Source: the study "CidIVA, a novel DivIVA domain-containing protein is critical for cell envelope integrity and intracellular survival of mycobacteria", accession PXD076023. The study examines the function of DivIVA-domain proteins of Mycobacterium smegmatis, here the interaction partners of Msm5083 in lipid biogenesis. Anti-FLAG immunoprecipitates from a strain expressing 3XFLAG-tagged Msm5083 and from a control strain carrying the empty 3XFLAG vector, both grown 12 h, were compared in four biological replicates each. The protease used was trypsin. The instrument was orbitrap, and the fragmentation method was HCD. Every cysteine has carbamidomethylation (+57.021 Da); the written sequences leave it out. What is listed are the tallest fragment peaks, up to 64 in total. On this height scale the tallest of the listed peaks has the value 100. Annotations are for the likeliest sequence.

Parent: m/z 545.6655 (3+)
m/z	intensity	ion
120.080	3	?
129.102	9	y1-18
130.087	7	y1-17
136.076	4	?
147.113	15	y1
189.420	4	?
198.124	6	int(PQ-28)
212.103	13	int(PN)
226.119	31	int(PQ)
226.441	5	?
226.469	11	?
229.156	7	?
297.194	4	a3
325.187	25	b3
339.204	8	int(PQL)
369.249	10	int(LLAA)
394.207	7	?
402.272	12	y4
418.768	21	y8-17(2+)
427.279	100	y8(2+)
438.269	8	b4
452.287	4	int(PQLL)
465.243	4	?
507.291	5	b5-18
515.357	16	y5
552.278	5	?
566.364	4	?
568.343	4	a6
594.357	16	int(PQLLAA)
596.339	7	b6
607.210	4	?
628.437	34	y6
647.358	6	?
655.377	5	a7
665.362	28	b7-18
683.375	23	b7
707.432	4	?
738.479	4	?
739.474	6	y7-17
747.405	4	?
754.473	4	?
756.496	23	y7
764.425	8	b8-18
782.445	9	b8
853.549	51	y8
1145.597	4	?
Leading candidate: LPNISASVPQLLAAIK (99%)
Modified residues: none; Theoretical neutral mass: 1633.9767 Da; Error: -1.2 ppm; Intensity explained: 86%; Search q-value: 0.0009; Measured neutral mass: 1633.975 Da